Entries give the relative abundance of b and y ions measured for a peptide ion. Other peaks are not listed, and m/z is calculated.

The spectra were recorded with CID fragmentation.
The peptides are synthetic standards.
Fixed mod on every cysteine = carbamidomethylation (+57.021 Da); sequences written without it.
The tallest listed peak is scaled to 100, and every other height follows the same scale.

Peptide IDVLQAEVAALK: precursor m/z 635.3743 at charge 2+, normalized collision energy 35
229.118: 11 <b2>
260.197: 7 <y2>
328.187: 44 <b3>
331.234: 19 <y3>
351.213: 1 <y7(2+)>
402.271: 20 <y4>
415.243: 3 <y8(2+)>
441.271: 20 <b4>
471.785: 4 <y9(2+)>
501.340: 14 <y5>
521.319: 19 <y10(2+)>
569.329: 23 <b5>
578.832: 1 <y11(2+)>
630.382: 3 <y6>
640.366: 1 <b6>
701.419: 86 <y7>
769.409: 6 <b7>
829.478: 100 <y8>
868.477: 10 <b8>
939.515: 14 <b9>
942.562: 57 <y9>
1010.552: 10 <b10>
1041.630: 25 <y10>
1123.636: 12 <b11>
1156.657: 5 <y11>

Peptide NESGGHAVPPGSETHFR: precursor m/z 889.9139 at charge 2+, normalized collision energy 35
322.187: 1 <y2>
331.125: 1 <b3>
388.146: 1 <b4>
425.196: 1 <b9(2+)>
445.168: 1 <b5>
459.246: 1 <y3>
473.723: 1 <b10(2+)>
502.233: 1 <b11(2+)>
514.251: 1 <y9(2+)>
560.294: 3 <y4>
582.227: 3 <b6>
599.304: 1 <y11(2+)>
610.271: 1 <b13(2+)>
653.264: 10 <b7>
667.834: 1 <y12(2+)>
689.337: 1 <y5>
696.344: 1 <y13(2+)>
752.332: 60 <b8>
768.371: 3 <y15(2+)>
776.369: 1 <y6>
802.858: 1 <b16(2+)>
833.390: 5 <y7>
849.385: 2 <b9>
930.443: 3 <y8>
946.438: 1 <b10>
1003.459: 1 <b11>
1027.496: 100 <y9>
1090.491: 1 <b12>
1126.564: 7 <y10>
1197.601: 6 <y11>
1219.534: 1 <b13>
1320.582: 1 <b14>
1334.660: 1 <y12>
1391.682: 1 <y13>
1448.703: 1 <y14>
1457.640: 1 <b15>
1535.735: 1 <y15>
1604.709: 2 <b16>

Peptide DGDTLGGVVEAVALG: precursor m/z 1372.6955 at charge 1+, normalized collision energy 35
502.214: 1 <b5>
616.257: 1 <b7>
658.377: 1 <y7>
715.326: 3 <b8>
757.445: 1 <y8>
814.394: 5 <b9>
814.467: 5 <y9>
871.488: 1 <y10>
943.437: 4 <b10>
984.572: 1 <y11>
1014.474: 10 <b11>
1085.620: 3 <y12>
1113.542: 35 <b12>
1184.579: 46 <b13>
1200.647: 1 <y13>
1257.668: 1 <y14>
1297.663: 100 <b14>

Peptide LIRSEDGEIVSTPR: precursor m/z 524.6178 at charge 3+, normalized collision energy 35
175.119: 2 <y1>
187.113: 1 <y3(2+)>
192.142: 2 <b3(2+)>
227.175: 1 <b2>
230.629: 1 <y4(2+)>
272.172: 5 <y2>
280.164: 11 <y5(2+)>
300.179: 1 <b5(2+)>
336.706: 18 <y6(2+)>
357.693: 1 <b6(2+)>
373.219: 26 <y3>
383.277: 2 <b3>
386.203: 1 <b7(2+)>
401.227: 2 <y7(2+)>
429.738: 1 <y8(2+)>
450.725: 22 <b8(2+)>
460.251: 100 <y4>
470.309: 1 <b4>
487.251: 3 <y9(2+)>
507.267: 82 <b9(2+)>
551.772: 1 <y10(2+)>
556.801: 75 <b10(2+)>
559.320: 70 <y5>
595.288: 1 <y11(2+)>
599.351: 2 <b5>
600.317: 32 <b11(2+)>
650.841: 3 <b12(2+)>
672.404: 8 <y6>
673.339: 5 <y12(2+)>
699.367: 2 <b13(2+)>
714.378: 2 <b6>
729.881: 1 <y13(2+)>
771.400: 1 <b7>
801.446: 1 <y7>
858.468: 1 <y8>
900.442: 28 <b8>
1013.526: 20 <b9>

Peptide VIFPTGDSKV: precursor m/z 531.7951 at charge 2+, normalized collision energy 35
213.160: 37 <b2>
246.181: 2 <y2>
253.134: 1 <y5(2+)>
333.213: 6 <y3>
352.185: 2 <y7(2+)>
360.228: 25 <b3>
425.719: 76 <y8(2+)>
448.240: 1 <y4>
457.281: 2 <b4>
473.256: 22 <b9(2+)>
482.261: 7 <y9(2+)>
505.262: 5 <y5>
558.329: 2 <b5>
606.309: 2 <y6>
615.350: 1 <b6>
703.362: 74 <y7>
730.377: 5 <b7>
817.409: 7 <b8>
850.430: 100 <y8>
945.504: 4 <b9>
963.515: 1 <y9>

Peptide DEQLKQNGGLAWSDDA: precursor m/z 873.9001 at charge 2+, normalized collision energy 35
245.077: 1 <b2>
320.109: 1 <y3>
373.135: 11 <b3>
407.141: 15 <y4>
457.222: 3 <b8(2+)>
486.219: 15 <b4>
542.275: 8 <b10(2+)>
577.794: 3 <b11(2+)>
593.220: 38 <y5>
614.314: 10 <b5>
631.294: 3 <y12(2+)>
664.257: 27 <y6>
670.833: 17 <b12(2+)>
714.349: 17 <b13(2+)>
742.373: 20 <b6>
751.865: 22 <y14(2+)>
771.863: 15 <b14(2+)>
777.341: 9 <y7>
816.387: 42 <y15(2+)>
829.376: 100 <b15(2+)>
834.363: 15 <y8>
856.416: 96 <b7>
891.384: 15 <y9>
913.437: 7 <b8>
970.459: 6 <b9>
1005.427: 13 <y10>
1083.543: 35 <b10>
1133.486: 19 <y11>
1154.580: 47 <b11>
1261.581: 19 <y12>
1340.659: 41 <b12>
1374.665: 6 <y13>
1427.691: 2 <b13>
1502.723: 1 <y14>
1542.718: 1 <b14>

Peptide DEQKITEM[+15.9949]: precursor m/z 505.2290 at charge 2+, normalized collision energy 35
166.053: 56 <y1>
245.077: 45 <b2>
251.119: 1 <b4(2+)>
295.096: 50 <y2>
319.165: 1 <y5(2+)>
358.185: 3 <b6(2+)>
373.135: 31 <b3>
383.194: 20 <y6(2+)>
396.144: 65 <y3>
422.706: 15 <b7(2+)>
447.715: 12 <y7(2+)>
509.228: 1 <y4>
614.314: 67 <b5>
637.323: 55 <y5>
715.362: 100 <b6>
765.381: 75 <y6>
844.405: 75 <b7>
894.424: 1 <y7>

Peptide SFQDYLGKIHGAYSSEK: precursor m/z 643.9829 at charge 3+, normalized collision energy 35
235.108: 10 <b2>
276.155: 2 <y2>
342.664: 1 <y6(2+)>
363.166: 5 <b3>
363.187: 5 <y3>
371.174: 1 <y7(2+)>
439.704: 15 <y8(2+)>
450.219: 3 <y4>
470.232: 1 <b8(2+)>
478.193: 10 <b4>
496.246: 6 <y9(2+)>
560.293: 100 <y10(2+)>
588.804: 37 <y11(2+)>
595.304: 18 <b10(2+)>
613.283: 11 <y5>
623.814: 9 <b11(2+)>
645.346: 1 <y12(2+)>
659.333: 2 <b12(2+)>
684.320: 5 <y6>
726.878: 25 <y13(2+)>
740.865: 2 <b13(2+)>
741.341: 39 <y7>
754.341: 5 <b6>
784.381: 97 <b14(2+)>
784.391: 97 <y14(2+)>
811.362: 3 <b7>
848.420: 99 <y15(2+)>
878.400: 17 <y8>
892.418: 16 <b16(2+)>
921.955: 1 <y16(2+)>
939.457: 3 <b8>
991.484: 7 <y9>
1052.541: 10 <b9>
1119.579: 1 <y10>
1176.601: 1 <y11>
1189.600: 1 <b10>
1246.621: 1 <b11>
1289.685: 1 <y12>
1317.659: 1 <b12>
1452.748: 1 <y13>
1567.754: 1 <b14>
1567.775: 1 <y14>

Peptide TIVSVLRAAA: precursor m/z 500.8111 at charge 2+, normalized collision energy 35
161.092: 2 <y2>
215.139: 21 <b2>
232.129: 4 <y3>
251.161: 1 <y5(2+)>
314.207: 11 <b3>
344.211: 1 <y7(2+)>
385.250: 6 <b7(2+)>
388.230: 17 <y4>
393.745: 15 <y8(2+)>
401.239: 7 <b4>
420.769: 35 <b8(2+)>
450.287: 2 <y9(2+)>
456.287: 100 <b9(2+)>
501.314: 1 <y5>
600.383: 10 <y6>
613.392: 8 <b6>
687.415: 34 <y7>
769.493: 13 <b7>
786.483: 64 <y8>
840.530: 21 <b8>
899.567: 1 <y9>
911.567: 4 <b9>

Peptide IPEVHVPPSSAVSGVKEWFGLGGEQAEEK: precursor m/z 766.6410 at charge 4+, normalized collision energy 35
276.155: 4 <y2>
338.195: 2 <b6(2+)>
340.187: 1 <b3>
367.172: 2 <y6(2+)>
386.721: 6 <b7(2+)>
395.682: 4 <y7(2+)>
405.198: 5 <y3>
424.193: 8 <y8(2+)>
435.248: 1 <b8(2+)>
439.255: 2 <b4>
476.235: 11 <y4>
480.735: 9 <y9(2+)>
509.246: 10 <y10(2+)>
522.280: 1 <b10(2+)>
557.798: 8 <b11(2+)>
569.618: 3 <y15(3+)>
571.977: 3 <b17(3+)>
576.314: 4 <b5>
582.780: 5 <y11(2+)>
604.294: 16 <y5>
607.332: 26 <b12(2+)>
617.635: 3 <y17(3+)>
650.658: 26 <y18(3+)>
650.848: 26 <b13(2+)>
674.337: 5 <y19(3+)>
675.382: 14 <b6>
679.359: 6 <b14(2+)>
683.026: 11 <b19(3+)>
702.034: 25 <b20(3+)>
703.348: 10 <y20(3+)>
728.893: 15 <b15(2+)>
732.359: 7 <y21(3+)>
733.336: 17 <y6>
739.728: 66 <b21(3+)>
758.735: 6 <b22(3+)>
772.435: 2 <b7>
777.743: 2 <b23(3+)>
790.358: 46 <y7>
797.061: 31 <y23(3+)>
804.389: 5 <y14(2+)>
830.083: 4 <y24(3+)>
847.379: 86 <y8>
853.923: 6 <y15(2+)>
863.443: 16 <b25(3+)>
869.488: 7 <b8>
875.770: 4 <y25(3+)>
882.434: 30 <y16(2+)>
887.122: 34 <b26(3+)>
925.950: 61 <y17(2+)>
950.502: 35 <b18(2+)>
951.807: 12 <y27(3+)>
956.520: 5 <b9>
960.463: 16 <y9>
973.150: 19 <b28(3+)>
975.484: 23 <y18(2+)>
1011.002: 5 <y19(2+)>
1017.485: 19 <y10>
1024.036: 48 <b19(2+)>
1043.552: 9 <b10>
1052.547: 100 <b20(2+)>
1054.518: 5 <y20(2+)>
1098.034: 2 <y21(2+)>
1109.089: 38 <b21(2+)>
1114.589: 5 <b11>
1137.599: 7 <b22(2+)>
1146.561: 3 <y22(2+)>
1164.553: 1 <y11>
1195.087: 3 <y23(2+)>
1213.658: 1 <b12>
1244.621: 1 <y24(2+)>
1300.690: 1 <b13>
1313.151: 1 <y25(2+)>
1350.632: 1 <y12>
1357.711: 1 <b14>
1362.685: 1 <y26(2+)>
1456.779: 1 <b15>
1479.675: 1 <y13>

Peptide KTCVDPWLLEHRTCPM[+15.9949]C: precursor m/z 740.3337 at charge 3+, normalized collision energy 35
230.150: 1 <b2>
245.128: 3 <b4(2+)>
326.084: 4 <y2>
351.168: 1 <b6(2+)>
390.181: 1 <b3>
423.137: 28 <y3>
444.208: 2 <b7(2+)>
489.191: 13 <y7(2+)>
489.249: 13 <b4>
500.750: 2 <b8(2+)>
553.712: 2 <y8(2+)>
557.292: 3 <b9(2+)>
583.167: 7 <y4>
604.276: 37 <b5>
610.254: 7 <y9(2+)>
621.813: 4 <b10(2+)>
666.797: 7 <y10(2+)>
684.215: 6 <y5>
690.342: 4 <b11(2+)>
701.329: 3 <b6>
759.836: 4 <y11(2+)>
768.393: 13 <b12(2+)>
808.363: 100 <y12(2+)>
818.917: 11 <b13(2+)>
840.316: 14 <y6>
865.876: 12 <y13(2+)>
887.408: 11 <b7>
898.932: 47 <b14(2+)>
915.410: 13 <y14(2+)>
947.459: 5 <b15(2+)>
977.375: 18 <y7>
995.426: 37 <y15(2+)>
1000.492: 13 <b8>
1020.976: 19 <b16(2+)>
1045.949: 96 <y16(2+)>
1106.418: 13 <y8>
1113.576: 3 <b9>
1219.502: 8 <y9>
1242.619: 6 <b10>
1332.586: 1 <y10>
1379.678: 1 <b11>
1518.665: 1 <y11>
1535.779: 1 <b12>
1615.718: 1 <y12>
1730.745: 1 <y13>

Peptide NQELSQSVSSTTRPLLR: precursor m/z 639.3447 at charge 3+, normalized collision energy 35
201.147: 1 <y3(2+)>
243.109: 8 <b2>
288.203: 1 <y2>
327.724: 1 <y5(2+)>
372.151: 7 <b3>
378.248: 1 <y6(2+)>
401.287: 1 <y3>
428.772: 1 <y7(2+)>
472.288: 4 <y8(2+)>
485.235: 5 <b4>
498.340: 1 <y4>
515.804: 9 <y9(2+)>
565.338: 3 <y10(2+)>
572.267: 2 <b5>
608.854: 8 <y11(2+)>
654.441: 1 <y5>
672.883: 12 <y12(2+)>
700.326: 1 <b6>
709.847: 1 <b13(2+)>
716.399: 51 <y13(2+)>
755.489: 1 <y6>
758.374: 1 <b14(2+)>
772.941: 45 <y14(2+)>
787.358: 1 <b7>
837.463: 100 <y15(2+)>
856.536: 1 <y7>
871.458: 1 <b16(2+)>
886.427: 1 <b8>
901.492: 1 <y16(2+)>
943.568: 1 <y8>
973.458: 1 <b9>
1030.600: 1 <y9>
1060.491: 1 <b10>
1129.669: 1 <y10>
1161.538: 1 <b11>

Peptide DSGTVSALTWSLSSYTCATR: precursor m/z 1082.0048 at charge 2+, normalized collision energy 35
347.204: 4 <y3>
361.135: 6 <b4>
460.204: 12 <b5>
507.234: 22 <y4>
547.236: 8 <b6>
573.266: 8 <y10(2+)>
608.282: 33 <y5>
618.273: 25 <b7>
666.306: 7 <y11(2+)>
731.357: 11 <b8>
771.345: 38 <y6>
773.372: 11 <y13(2+)>
808.891: 9 <y14(2+)>
832.405: 22 <b9>
852.406: 10 <y15(2+)>
858.377: 68 <y7>
945.409: 80 <y8>
952.465: 31 <y17(2+)>
980.975: 13 <y18(2+)>
1018.484: 50 <b10>
1024.491: 28 <y19(2+)>
1058.494: 80 <y9>
1105.516: 13 <b11>
1145.526: 100 <y10>
1218.600: 12 <b12>
1305.632: 24 <b13>
1331.605: 68 <y11>
1392.664: 11 <b14>
1432.653: 55 <y12>
1545.737: 26 <y13>
1555.728: 6 <b15>
1616.774: 6 <y14>
1656.775: 7 <b16>
1703.806: 21 <y15>
1802.874: 2 <y16>
1816.806: 5 <b17>
1887.843: 3 <b18>
1903.922: 3 <y17>
1960.943: 1 <y18>
1988.891: 10 <b19>